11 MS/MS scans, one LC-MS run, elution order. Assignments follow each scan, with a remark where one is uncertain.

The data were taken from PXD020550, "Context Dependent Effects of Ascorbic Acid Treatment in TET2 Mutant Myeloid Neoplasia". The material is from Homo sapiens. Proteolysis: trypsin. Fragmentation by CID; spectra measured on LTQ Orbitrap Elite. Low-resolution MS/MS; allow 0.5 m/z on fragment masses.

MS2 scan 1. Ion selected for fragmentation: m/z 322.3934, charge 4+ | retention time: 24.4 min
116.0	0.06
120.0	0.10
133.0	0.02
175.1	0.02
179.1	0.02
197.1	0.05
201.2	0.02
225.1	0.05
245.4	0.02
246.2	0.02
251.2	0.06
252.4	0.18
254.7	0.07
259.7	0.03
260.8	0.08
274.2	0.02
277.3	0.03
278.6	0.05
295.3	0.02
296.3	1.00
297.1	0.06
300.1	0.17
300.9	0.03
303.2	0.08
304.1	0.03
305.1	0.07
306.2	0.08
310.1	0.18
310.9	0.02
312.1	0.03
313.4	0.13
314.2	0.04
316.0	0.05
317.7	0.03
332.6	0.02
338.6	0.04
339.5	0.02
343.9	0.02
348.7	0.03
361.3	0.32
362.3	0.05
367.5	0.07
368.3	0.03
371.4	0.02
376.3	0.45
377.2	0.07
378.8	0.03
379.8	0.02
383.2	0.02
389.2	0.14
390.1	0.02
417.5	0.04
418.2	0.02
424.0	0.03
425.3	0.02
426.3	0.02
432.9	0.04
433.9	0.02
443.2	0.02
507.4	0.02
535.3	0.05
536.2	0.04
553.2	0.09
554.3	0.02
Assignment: C(+57.02)LDFC(+57.02)AHAHR, 99%
Share of listed intensity explained: 48% | Organism: Homo sapiens | Precursor neutral mass: 1285.544 Da | Peptide ends: one end was not made by the enzyme | Order not fixed by the main ion series: C1-L2, A6-H7, H9-R10
Fragment ions:
116.0	0.06 n/a
120.0	0.10 imm. F
133.0	0.02 n/a
175.1	0.02 n/a
179.1	0.02 n/a
197.1	0.05 n/a
201.2	0.02 n/a
225.1	0.05 n/a
245.4	0.02 n/a
246.2	0.02 n/a
251.2	0.06 n/a
252.4	0.18 n/a
254.7	0.07 n/a
259.7	0.03 n/a
260.8	0.08 n/a
274.2	0.02 b2
277.3	0.03 n/a
278.6	0.05 n/a
295.3	0.02 n/a
296.3	1.00 y5 2+
297.1	0.06 n/a
300.1	0.17 y7 3+
300.9	0.03 n/a
303.2	0.08 n/a
304.1	0.03 n/a
305.1	0.07 n/a
306.2	0.08 n/a
310.1	0.18 n/a
310.9	0.02 n/a
312.1	0.03 y2
313.4	0.13 n/a
314.2	0.04 n/a
316.0	0.05 n/a
317.7	0.03 n/a
332.6	0.02 n/a
338.6	0.04 n/a
339.5	0.02 n/a
343.9	0.02 n/a
348.7	0.03 n/a
361.3	0.32 a3
362.3	0.05 n/a
367.5	0.07 n/a
368.3	0.03 n/a
371.4	0.02 n/a
376.3	0.45 y6 2+
377.2	0.07 n/a
378.8	0.03 n/a
379.8	0.02 n/a
383.2	0.02 y3
389.2	0.14 b3
390.1	0.02 b3 13C
417.5	0.04 n/a
418.2	0.02 n/a
424.0	0.03 n/a
425.3	0.02 n/a
426.3	0.02 n/a
432.9	0.04 n/a
433.9	0.02 n/a
443.2	0.02 n/a
507.4	0.02 n/a
535.3	0.05 n/a
536.2	0.04 n/a
553.2	0.09 n/a
554.3	0.02 n/a

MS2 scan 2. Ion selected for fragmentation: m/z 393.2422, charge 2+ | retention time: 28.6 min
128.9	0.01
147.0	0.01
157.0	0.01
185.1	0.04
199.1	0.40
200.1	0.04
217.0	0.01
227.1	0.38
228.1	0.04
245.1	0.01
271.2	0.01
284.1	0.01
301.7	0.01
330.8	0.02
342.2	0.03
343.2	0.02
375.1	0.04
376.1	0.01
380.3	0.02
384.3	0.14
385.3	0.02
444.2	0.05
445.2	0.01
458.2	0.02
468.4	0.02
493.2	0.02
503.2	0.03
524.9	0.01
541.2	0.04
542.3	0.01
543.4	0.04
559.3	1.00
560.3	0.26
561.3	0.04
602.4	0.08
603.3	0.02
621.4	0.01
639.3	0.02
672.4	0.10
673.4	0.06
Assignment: LLDTPVK, 99%
Share of listed intensity explained: 80% | Organism: Homo sapiens | Precursor neutral mass: 784.470 Da | Peptide ends: one end was not made by the enzyme | Order not fixed by the main ion series: P5-V6
Fragment ions:
128.9	0.01 n/a
147.0	0.01 n/a
157.0	0.01 n/a
185.1	0.04 n/a
199.1	0.40 a2
200.1	0.04 n/a
217.0	0.01 n/a
227.1	0.38 b2
228.1	0.04 n/a
245.1	0.01 n/a
271.2	0.01 n/a
284.1	0.01 n/a
301.7	0.01 n/a
330.8	0.02 n/a
342.2	0.03 b3
343.2	0.02 y3
375.1	0.04 n/a
376.1	0.01 n/a
380.3	0.02 n/a
384.3	0.14 precursor-H2O 2+
385.3	0.02 n/a
444.2	0.05 y4
445.2	0.01 y4 13C
458.2	0.02 n/a
468.4	0.02 n/a
493.2	0.02 n/a
503.2	0.03 n/a
524.9	0.01 n/a
541.2	0.04 y5-H2O
542.3	0.01 n/a
543.4	0.04 n/a
559.3	1.00 y5
560.3	0.26 y5 13C
561.3	0.04 n/a
602.4	0.08 n/a
603.3	0.02 n/a
621.4	0.01 n/a
639.3	0.02 b6
672.4	0.10 y6
673.4	0.06 y6 13C

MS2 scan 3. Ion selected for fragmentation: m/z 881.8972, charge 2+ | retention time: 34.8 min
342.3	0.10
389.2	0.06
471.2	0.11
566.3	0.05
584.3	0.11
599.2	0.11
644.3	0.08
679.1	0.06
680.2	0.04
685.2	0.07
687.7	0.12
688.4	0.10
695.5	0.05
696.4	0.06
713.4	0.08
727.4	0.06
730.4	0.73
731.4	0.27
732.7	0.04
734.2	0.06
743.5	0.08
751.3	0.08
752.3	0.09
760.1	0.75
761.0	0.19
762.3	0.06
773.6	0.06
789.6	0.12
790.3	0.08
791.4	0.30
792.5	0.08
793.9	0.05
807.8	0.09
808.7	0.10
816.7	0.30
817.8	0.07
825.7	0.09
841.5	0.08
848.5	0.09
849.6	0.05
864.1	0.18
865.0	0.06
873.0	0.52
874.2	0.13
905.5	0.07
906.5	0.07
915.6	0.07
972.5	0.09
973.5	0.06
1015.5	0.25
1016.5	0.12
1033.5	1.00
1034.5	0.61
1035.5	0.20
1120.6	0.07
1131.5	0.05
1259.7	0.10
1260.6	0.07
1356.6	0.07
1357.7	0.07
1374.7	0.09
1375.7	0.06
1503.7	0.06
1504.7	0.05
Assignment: EDNREFGGKPEDEQL, 99%
Share of listed intensity explained: 67% | Organism: Homo sapiens | Precursor neutral mass: 1761.780 Da | Peptide ends: one end was not made by the enzyme | Order not fixed by the main ion series: E1-D2, N3-E5, P10-E11
Fragment ions:
342.3	0.10 b3-NH3
389.2	0.06 y3
471.2	0.11 n/a
566.3	0.05 n/a
584.3	0.11 n/a
599.2	0.11 n/a
644.3	0.08 b5
679.1	0.06 n/a
680.2	0.04 n/a
685.2	0.07 n/a
687.7	0.12 n/a
688.4	0.10 n/a
695.5	0.05 n/a
696.4	0.06 n/a
713.4	0.08 y6-NH3
727.4	0.06 n/a
730.4	0.73 y6
731.4	0.27 y6 13C
732.7	0.04 n/a
734.2	0.06 n/a
743.5	0.08 n/a
751.3	0.08 n/a
752.3	0.09 b13 2+
760.1	0.75 y13 2+
761.0	0.19 n/a
762.3	0.06 n/a
773.6	0.06 n/a
789.6	0.12 n/a
790.3	0.08 n/a
791.4	0.30 b6
792.5	0.08 b6 13C
793.9	0.05 n/a
807.8	0.09 n/a
808.7	0.10 n/a
816.7	0.30 b14 2+
817.8	0.07 n/a
825.7	0.09 n/a
841.5	0.08 y7-NH3
848.5	0.09 b7
849.6	0.05 b7 13C
864.1	0.18 n/a
865.0	0.06 n/a
873.0	0.52 precursor-H2O 2+
874.2	0.13 n/a
905.5	0.07 b8
906.5	0.07 n/a
915.6	0.07 y8
972.5	0.09 y9
973.5	0.06 y9 13C
1015.5	0.25 b9-H2O
1016.5	0.12 n/a
1033.5	1.00 b9
1034.5	0.61 b9 13C
1035.5	0.20 n/a
1120.6	0.07 n/a
1131.5	0.05 n/a
1259.7	0.10 b11
1260.6	0.07 b11 13C
1356.6	0.07 b12-H2O
1357.7	0.07 n/a
1374.7	0.09 b12
1375.7	0.06 b12 13C
1503.7	0.06 b13
1504.7	0.05 b13 13C

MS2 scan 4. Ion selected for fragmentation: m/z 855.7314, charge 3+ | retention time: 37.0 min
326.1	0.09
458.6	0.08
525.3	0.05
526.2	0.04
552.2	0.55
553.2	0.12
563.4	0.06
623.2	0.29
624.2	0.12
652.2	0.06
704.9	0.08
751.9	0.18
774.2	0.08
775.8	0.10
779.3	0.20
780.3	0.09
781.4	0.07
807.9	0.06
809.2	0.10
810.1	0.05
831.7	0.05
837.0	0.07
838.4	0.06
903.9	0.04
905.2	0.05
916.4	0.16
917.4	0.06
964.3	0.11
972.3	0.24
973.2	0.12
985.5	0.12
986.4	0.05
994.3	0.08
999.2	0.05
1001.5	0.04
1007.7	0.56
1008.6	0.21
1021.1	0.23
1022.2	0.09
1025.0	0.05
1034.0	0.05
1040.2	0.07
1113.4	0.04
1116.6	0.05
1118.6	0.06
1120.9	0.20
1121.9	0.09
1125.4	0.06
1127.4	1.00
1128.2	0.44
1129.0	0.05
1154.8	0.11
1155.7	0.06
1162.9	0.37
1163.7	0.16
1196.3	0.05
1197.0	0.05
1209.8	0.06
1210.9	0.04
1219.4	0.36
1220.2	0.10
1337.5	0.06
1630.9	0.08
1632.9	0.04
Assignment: KLAPDAYNNQIEYEHRAPEC(+47.98)R, 90%
Share of listed intensity explained: 61% | Organism: Homo sapiens | Precursor neutral mass: 2564.172 Da | Order not fixed by the main ion series: P4-D5, N8-I11, E12-E14, P18-E19
Fragment ions:
326.1	0.09 y2
458.6	0.08 y7 2+
525.3	0.05 b5
526.2	0.04 n/a
552.2	0.55 y4
553.2	0.12 y4 13C
563.4	0.06 n/a
623.2	0.29 y5
624.2	0.12 y5 13C
652.2	0.06 n/a
704.9	0.08 n/a
751.9	0.18 y18 3+ or b13-H2O 2+
774.2	0.08 n/a
775.8	0.10 n/a
779.3	0.20 y6
780.3	0.09 y6 13C
781.4	0.07 n/a
807.9	0.06 n/a
809.2	0.10 n/a
810.1	0.05 n/a
831.7	0.05 n/a
837.0	0.07 n/a
838.4	0.06 n/a
903.9	0.04 y14 2+
905.2	0.05 n/a
916.4	0.16 y7
917.4	0.06 y7 13C
964.3	0.11 n/a
972.3	0.24 b16 2+
973.2	0.12 n/a
985.5	0.12 y15 2+
986.4	0.05 n/a
994.3	0.08 n/a
999.2	0.05 n/a
1001.5	0.04 n/a
1007.7	0.56 b17 2+
1008.6	0.21 n/a
1021.1	0.23 y16 2+
1022.2	0.09 n/a
1025.0	0.05 n/a
1034.0	0.05 n/a
1040.2	0.07 n/a
1113.4	0.04 n/a
1116.6	0.05 n/a
1118.6	0.06 n/a
1120.9	0.20 b19 2+
1121.9	0.09 n/a
1125.4	0.06 n/a
1127.4	1.00 y18 2+
1128.2	0.44 n/a
1129.0	0.05 n/a
1154.8	0.11 n/a
1155.7	0.06 n/a
1162.9	0.37 y19 2+
1163.7	0.16 n/a
1196.3	0.05 b20 2+
1197.0	0.05 n/a
1209.8	0.06 n/a
1210.9	0.04 n/a
1219.4	0.36 y20 2+
1220.2	0.10 n/a
1337.5	0.06 y10
1630.9	0.08 n/a
1632.9	0.04 n/a

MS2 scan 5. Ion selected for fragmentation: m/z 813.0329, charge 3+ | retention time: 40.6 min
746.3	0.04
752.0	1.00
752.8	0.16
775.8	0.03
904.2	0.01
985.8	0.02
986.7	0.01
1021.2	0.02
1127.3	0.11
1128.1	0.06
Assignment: LAPDAYNNQIEYEHRAPEC(+47.98)R, 30%
Precursor neutral mass: 2436.077 Da
Fragment ions:
746.3	0.04 n/a
752.0	1.00 y18 3+
752.8	0.16 n/a
775.8	0.03 y19 3+
904.2	0.01 n/a
985.8	0.02 y15 2+
986.7	0.01 n/a
1021.2	0.02 n/a
1127.3	0.11 y18 2+
1128.1	0.06 n/a

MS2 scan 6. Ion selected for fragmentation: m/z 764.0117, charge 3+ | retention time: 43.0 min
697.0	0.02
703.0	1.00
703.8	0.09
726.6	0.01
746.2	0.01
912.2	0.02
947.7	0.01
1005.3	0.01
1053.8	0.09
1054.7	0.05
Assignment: LAPDAYNNQIEYEHRAPEC(+57.02), 60%
Precursor neutral mass: 2289.013 Da
Fragment ions:
697.0	0.02 n/a
703.0	1.00 y17 3+
703.8	0.09 n/a
726.6	0.01 n/a
746.2	0.01 n/a
912.2	0.02 y14 2+
947.7	0.01 n/a
1005.3	0.01 n/a
1053.8	0.09 y17 2+
1054.7	0.05 n/a

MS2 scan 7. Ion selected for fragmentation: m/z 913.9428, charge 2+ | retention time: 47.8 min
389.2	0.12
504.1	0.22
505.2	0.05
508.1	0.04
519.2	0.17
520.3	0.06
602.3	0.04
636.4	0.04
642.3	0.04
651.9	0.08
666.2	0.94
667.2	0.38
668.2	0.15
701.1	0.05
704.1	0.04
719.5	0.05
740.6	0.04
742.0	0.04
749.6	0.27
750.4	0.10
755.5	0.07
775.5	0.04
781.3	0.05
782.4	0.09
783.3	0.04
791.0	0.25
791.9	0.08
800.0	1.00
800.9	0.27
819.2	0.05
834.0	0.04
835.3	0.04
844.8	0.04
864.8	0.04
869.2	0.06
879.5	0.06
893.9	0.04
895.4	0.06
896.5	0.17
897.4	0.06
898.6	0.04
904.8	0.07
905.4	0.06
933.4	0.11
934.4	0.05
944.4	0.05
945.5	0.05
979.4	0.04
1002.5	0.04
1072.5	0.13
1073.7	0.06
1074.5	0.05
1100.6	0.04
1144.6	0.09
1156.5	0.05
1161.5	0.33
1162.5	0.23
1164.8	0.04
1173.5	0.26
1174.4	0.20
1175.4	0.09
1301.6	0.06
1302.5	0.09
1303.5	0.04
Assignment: LDTPVKTQYDFPSC(+57.02)R, 99%
Share of listed intensity explained: 61% | Organism: Homo sapiens | Precursor neutral mass: 1825.871 Da | Peptide ends: one end was not made by the enzyme | Order not fixed by the main ion series: L1-D2, P4-V5, P12-R15
Fragment ions:
389.2	0.12 n/a
504.1	0.22 n/a
505.2	0.05 n/a
508.1	0.04 n/a
519.2	0.17 y4
520.3	0.06 y4 13C
602.3	0.04 n/a
636.4	0.04 b6-H2O
642.3	0.04 n/a
651.9	0.08 n/a
666.2	0.94 y5
667.2	0.38 y5 13C
668.2	0.15 n/a
701.1	0.05 n/a
704.1	0.04 n/a
719.5	0.05 n/a
740.6	0.04 n/a
742.0	0.04 n/a
749.6	0.27 y12 2+
750.4	0.10 n/a
755.5	0.07 b7
775.5	0.04 n/a
781.3	0.05 y6
782.4	0.09 n/a
783.3	0.04 n/a
791.0	0.25 y13-H2O 2+
791.9	0.08 n/a
800.0	1.00 y13 2+
800.9	0.27 n/a
819.2	0.05 n/a
834.0	0.04 n/a
835.3	0.04 n/a
844.8	0.04 n/a
864.8	0.04 n/a
869.2	0.06 n/a
879.5	0.06 n/a
893.9	0.04 n/a
895.4	0.06 n/a
896.5	0.17 n/a
897.4	0.06 n/a
898.6	0.04 n/a
904.8	0.07 n/a
905.4	0.06 n/a
933.4	0.11 n/a
934.4	0.05 n/a
944.4	0.05 y7
945.5	0.05 n/a
979.4	0.04 n/a
1002.5	0.04 n/a
1072.5	0.13 y8
1073.7	0.06 y8 13C
1074.5	0.05 n/a
1100.6	0.04 n/a
1144.6	0.09 b10-NH3
1156.5	0.05 y9-NH3
1161.5	0.33 b10
1162.5	0.23 b10 13C
1164.8	0.04 n/a
1173.5	0.26 y9
1174.4	0.20 y9 13C
1175.4	0.09 n/a
1301.6	0.06 y10
1302.5	0.09 n/a
1303.5	0.04 n/a

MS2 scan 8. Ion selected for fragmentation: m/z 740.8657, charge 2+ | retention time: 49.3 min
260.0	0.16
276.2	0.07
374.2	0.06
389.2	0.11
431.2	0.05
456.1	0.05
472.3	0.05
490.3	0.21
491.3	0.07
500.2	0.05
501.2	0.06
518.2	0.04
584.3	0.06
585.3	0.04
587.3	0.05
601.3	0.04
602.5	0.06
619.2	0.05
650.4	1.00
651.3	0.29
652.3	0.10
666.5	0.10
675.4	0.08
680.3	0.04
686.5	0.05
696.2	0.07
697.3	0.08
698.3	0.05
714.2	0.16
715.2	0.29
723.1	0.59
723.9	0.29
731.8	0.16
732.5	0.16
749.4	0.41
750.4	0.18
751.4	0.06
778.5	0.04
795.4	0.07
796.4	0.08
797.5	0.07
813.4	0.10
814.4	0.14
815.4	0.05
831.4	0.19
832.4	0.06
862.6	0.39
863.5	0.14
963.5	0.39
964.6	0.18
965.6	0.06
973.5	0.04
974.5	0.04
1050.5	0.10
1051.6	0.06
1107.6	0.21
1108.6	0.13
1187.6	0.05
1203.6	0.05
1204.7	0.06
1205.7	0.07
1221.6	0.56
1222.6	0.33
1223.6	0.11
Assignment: MQNGSTLVC(+57.02)TLTR, 99%
Share of listed intensity explained: 71% | Organism: Homo sapiens | Precursor neutral mass: 1479.717 Da | Peptide ends: one end was not made by the enzyme | Order not fixed by the main ion series: T12-R13
Fragment ions:
260.0	0.16 b2
276.2	0.07 y2
374.2	0.06 b3
389.2	0.11 y3
431.2	0.05 b4
456.1	0.05 n/a
472.3	0.05 y4-H2O
490.3	0.21 y4
491.3	0.07 y4 13C
500.2	0.05 b5-H2O
501.2	0.06 b5-NH3
518.2	0.04 b5
584.3	0.06 n/a
585.3	0.04 n/a
587.3	0.05 n/a
601.3	0.04 b6-H2O
602.5	0.06 n/a
619.2	0.05 b6
650.4	1.00 y5
651.3	0.29 y5 13C
652.3	0.10 n/a
666.5	0.10 y12-H2O 2+
675.4	0.08 y12 2+
680.3	0.04 n/a
686.5	0.05 n/a
696.2	0.07 n/a
697.3	0.08 n/a
698.3	0.05 n/a
714.2	0.16 n/a
715.2	0.29 n/a
723.1	0.59 n/a
723.9	0.29 n/a
731.8	0.16 precursor-H2O 2+
732.5	0.16 n/a
749.4	0.41 y6
750.4	0.18 y6 13C
751.4	0.06 n/a
778.5	0.04 n/a
795.4	0.07 n/a
796.4	0.08 n/a
797.5	0.07 n/a
813.4	0.10 b8-H2O
814.4	0.14 b8-NH3
815.4	0.05 b8-NH3 13C
831.4	0.19 b8
832.4	0.06 b8 13C
862.6	0.39 y7
863.5	0.14 y7 13C
963.5	0.39 y8
964.6	0.18 y8 13C
965.6	0.06 n/a
973.5	0.04 b9-H2O
974.5	0.04 n/a
1050.5	0.10 y9
1051.6	0.06 y9 13C
1107.6	0.21 y10
1108.6	0.13 y10 13C
1187.6	0.05 b11-H2O
1203.6	0.05 y11-H2O
1204.7	0.06 y11-NH3
1205.7	0.07 b11
1221.6	0.56 y11
1222.6	0.33 y11 13C
1223.6	0.11 n/a

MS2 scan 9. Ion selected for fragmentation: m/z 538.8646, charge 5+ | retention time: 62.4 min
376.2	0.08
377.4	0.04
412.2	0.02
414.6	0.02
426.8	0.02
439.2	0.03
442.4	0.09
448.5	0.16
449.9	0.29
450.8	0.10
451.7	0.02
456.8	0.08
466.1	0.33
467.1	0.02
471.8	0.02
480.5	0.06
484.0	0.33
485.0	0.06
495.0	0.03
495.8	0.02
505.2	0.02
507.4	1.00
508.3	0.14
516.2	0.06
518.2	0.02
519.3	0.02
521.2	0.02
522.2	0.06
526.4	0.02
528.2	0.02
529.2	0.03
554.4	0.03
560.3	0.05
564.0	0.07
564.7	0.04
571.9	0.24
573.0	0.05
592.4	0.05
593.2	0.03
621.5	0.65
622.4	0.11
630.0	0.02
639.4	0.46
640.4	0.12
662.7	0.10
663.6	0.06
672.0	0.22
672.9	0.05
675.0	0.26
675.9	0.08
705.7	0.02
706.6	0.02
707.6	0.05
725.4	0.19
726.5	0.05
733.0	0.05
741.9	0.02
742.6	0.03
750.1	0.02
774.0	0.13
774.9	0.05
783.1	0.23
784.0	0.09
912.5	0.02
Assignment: LGLKEGRPFSGVTAC(+47.98)LDFC(+57.02)AHAHR, 90%
Share of listed intensity explained: 62% | Organism: Homo sapiens | Precursor neutral mass: 2689.287 Da | Order not fixed by the main ion series: L1-K4, E5-G11, C19-R24
Fragment ions:
376.2	0.08 y6 2+
377.4	0.04 n/a
412.2	0.02 b4
414.6	0.02 n/a
426.8	0.02 n/a
439.2	0.03 n/a
442.4	0.09 n/a
448.5	0.16 b13 3+
449.9	0.29 y7 2+
450.8	0.10 n/a
451.7	0.02 n/a
456.8	0.08 n/a
466.1	0.33 n/a
467.1	0.02 n/a
471.8	0.02 n/a
480.5	0.06 n/a
484.0	0.33 y12 3+
485.0	0.06 n/a
495.0	0.03 n/a
495.8	0.02 n/a
505.2	0.02 n/a
507.4	1.00 y8 2+
508.3	0.14 n/a
516.2	0.06 n/a
518.2	0.02 n/a
519.3	0.02 n/a
521.2	0.02 n/a
522.2	0.06 n/a
526.4	0.02 n/a
528.2	0.02 n/a
529.2	0.03 n/a
554.4	0.03 n/a
560.3	0.05 n/a
564.0	0.07 n/a
564.7	0.04 n/a
571.9	0.24 b11 2+
573.0	0.05 n/a
592.4	0.05 n/a
593.2	0.03 n/a
621.5	0.65 b12 2+
622.4	0.11 n/a
630.0	0.02 n/a
639.4	0.46 y10 2+
640.4	0.12 n/a
662.7	0.10 n/a
663.6	0.06 n/a
672.0	0.22 b13 2+
672.9	0.05 n/a
675.0	0.26 y11 2+
675.9	0.08 n/a
705.7	0.02 n/a
706.6	0.02 n/a
707.6	0.05 n/a
725.4	0.19 y12 2+
726.5	0.05 n/a
733.0	0.05 n/a
741.9	0.02 n/a
742.6	0.03 n/a
750.1	0.02 n/a
774.0	0.13 b15-H2O 2+
774.9	0.05 n/a
783.1	0.23 b15 2+
784.0	0.09 n/a
912.5	0.02 n/a

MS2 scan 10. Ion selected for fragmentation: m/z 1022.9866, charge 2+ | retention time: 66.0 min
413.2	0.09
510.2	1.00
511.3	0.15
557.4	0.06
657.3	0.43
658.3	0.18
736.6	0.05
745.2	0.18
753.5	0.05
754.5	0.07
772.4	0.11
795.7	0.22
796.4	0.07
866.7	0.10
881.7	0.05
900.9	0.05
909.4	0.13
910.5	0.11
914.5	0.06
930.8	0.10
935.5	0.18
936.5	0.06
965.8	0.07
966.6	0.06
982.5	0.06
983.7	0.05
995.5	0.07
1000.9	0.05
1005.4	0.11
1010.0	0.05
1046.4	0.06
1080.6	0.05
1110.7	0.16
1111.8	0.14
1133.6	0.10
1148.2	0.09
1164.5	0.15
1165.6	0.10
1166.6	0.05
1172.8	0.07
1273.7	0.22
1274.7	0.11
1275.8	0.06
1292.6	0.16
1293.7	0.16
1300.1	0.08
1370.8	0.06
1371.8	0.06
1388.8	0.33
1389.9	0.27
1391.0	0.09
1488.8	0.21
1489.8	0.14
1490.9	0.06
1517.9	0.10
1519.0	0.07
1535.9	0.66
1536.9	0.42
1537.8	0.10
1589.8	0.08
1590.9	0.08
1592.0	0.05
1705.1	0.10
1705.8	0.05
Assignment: NLLDTPVKTQYDFPSC(+47.98)R, 85%
Share of listed intensity explained: 76% | Organism: Homo sapiens | Precursor neutral mass: 2043.959 Da | Order not fixed by the main ion series: N1-L2, L3-D4, P6-V7, T9-Q10, S15-R17
Fragment ions:
413.2	0.09 y3
510.2	1.00 y4
511.3	0.15 y4 13C
557.4	0.06 b5
657.3	0.43 y5
658.3	0.18 y5 13C
736.6	0.05 n/a
745.2	0.18 y12 2+
753.5	0.05 b7
754.5	0.07 n/a
772.4	0.11 y6
795.7	0.22 y13 2+
796.4	0.07 n/a
866.7	0.10 n/a
881.7	0.05 b8
900.9	0.05 n/a
909.4	0.13 y15 2+
910.5	0.11 n/a
914.5	0.06 n/a
930.8	0.10 n/a
935.5	0.18 y7
936.5	0.06 y7 13C
965.8	0.07 n/a
966.6	0.06 n/a
982.5	0.06 n/a
983.7	0.05 n/a
995.5	0.07 n/a
1000.9	0.05 n/a
1005.4	0.11 n/a
1010.0	0.05 n/a
1046.4	0.06 y8-NH3
1080.6	0.05 n/a
1110.7	0.16 b10
1111.8	0.14 b10 13C
1133.6	0.10 n/a
1148.2	0.09 n/a
1164.5	0.15 y9
1165.6	0.10 y9 13C
1166.6	0.05 n/a
1172.8	0.07 n/a
1273.7	0.22 b11
1274.7	0.11 b11 13C
1275.8	0.06 n/a
1292.6	0.16 y10
1293.7	0.16 y10 13C
1300.1	0.08 n/a
1370.8	0.06 b12-H2O
1371.8	0.06 b12-NH3
1388.8	0.33 b12
1389.9	0.27 b12 13C
1391.0	0.09 n/a
1488.8	0.21 y12
1489.8	0.14 y12 13C
1490.9	0.06 n/a
1517.9	0.10 b13-H2O
1519.0	0.07 b13-H2O 13C
1535.9	0.66 b13
1536.9	0.42 b13 13C
1537.8	0.10 n/a
1589.8	0.08 y13
1590.9	0.08 y13 13C
1592.0	0.05 n/a
1705.1	0.10 n/a
1705.8	0.05 n/a

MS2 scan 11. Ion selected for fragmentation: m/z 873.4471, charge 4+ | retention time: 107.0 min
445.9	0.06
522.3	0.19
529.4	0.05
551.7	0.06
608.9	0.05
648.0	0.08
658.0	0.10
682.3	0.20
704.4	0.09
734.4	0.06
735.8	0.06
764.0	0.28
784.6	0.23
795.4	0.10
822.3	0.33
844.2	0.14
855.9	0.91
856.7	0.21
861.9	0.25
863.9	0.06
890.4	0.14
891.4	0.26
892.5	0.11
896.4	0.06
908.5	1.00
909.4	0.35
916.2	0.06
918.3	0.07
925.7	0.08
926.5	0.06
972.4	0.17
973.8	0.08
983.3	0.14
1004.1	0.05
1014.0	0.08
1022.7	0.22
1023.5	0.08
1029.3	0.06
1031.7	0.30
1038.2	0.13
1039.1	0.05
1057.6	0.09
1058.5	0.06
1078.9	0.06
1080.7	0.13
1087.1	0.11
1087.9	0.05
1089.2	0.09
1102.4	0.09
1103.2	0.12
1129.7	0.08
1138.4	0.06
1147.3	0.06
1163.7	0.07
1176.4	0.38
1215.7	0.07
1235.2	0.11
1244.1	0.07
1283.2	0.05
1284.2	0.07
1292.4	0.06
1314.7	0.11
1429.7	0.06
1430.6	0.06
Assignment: LIAGPAANSLPPIVDPDPLIPC(+57.02)DLM(+15.99)DGRDAFLT, 90%
Share of listed intensity explained: 41% | Organism: Homo sapiens | Precursor neutral mass: 3489.759 Da | Peptide ends: one end was not made by the enzyme | Order not fixed by the main ion series: L1-S9, P11-I13, D15-D17, P18-T33
Fragment ions:
445.9	0.06 n/a
522.3	0.19 n/a
529.4	0.05 n/a
551.7	0.06 n/a
608.9	0.05 n/a
648.0	0.08 n/a
658.0	0.10 b14 2+
682.3	0.20 n/a
704.4	0.09 y6-H2O
734.4	0.06 n/a
735.8	0.06 n/a
764.0	0.28 b16 2+ or y13 2+
784.6	0.23 n/a
795.4	0.10 b9
822.3	0.33 n/a
844.2	0.14 n/a
855.9	0.91 n/a
856.7	0.21 n/a
861.9	0.25 n/a
863.9	0.06 n/a
890.4	0.14 b10-H2O
891.4	0.26 b10-NH3
892.5	0.11 b10-NH3 13C
896.4	0.06 n/a
908.5	1.00 b10
909.4	0.35 b10 13C
916.2	0.06 n/a
918.3	0.07 n/a
925.7	0.08 y16 2+
926.5	0.06 n/a
972.4	0.17 n/a
973.8	0.08 n/a
983.3	0.14 b20 2+ or y17 2+
1004.1	0.05 n/a
1014.0	0.08 n/a
1022.7	0.22 b21-H2O 2+ or y18-H2O 2+
1023.5	0.08 n/a
1029.3	0.06 n/a
1031.7	0.30 b21 2+ or y18 2+
1038.2	0.13 n/a
1039.1	0.05 n/a
1057.6	0.09 n/a
1058.5	0.06 n/a
1078.9	0.06 n/a
1080.7	0.13 n/a
1087.1	0.11 n/a
1087.9	0.05 n/a
1089.2	0.09 y19 2+
1102.4	0.09 b12 or b22-H2O 2+
1103.2	0.12 n/a
1129.7	0.08 y20-H2O 2+
1138.4	0.06 y20 2+
1147.3	0.06 n/a
1163.7	0.07 n/a
1176.4	0.38 n/a
1215.7	0.07 b13
1235.2	0.11 n/a
1244.1	0.07 n/a
1283.2	0.05 y23-H2O 2+
1284.2	0.07 n/a
1292.4	0.06 y23 2+
1314.7	0.11 b14
1429.7	0.06 n/a
1430.6	0.06 n/a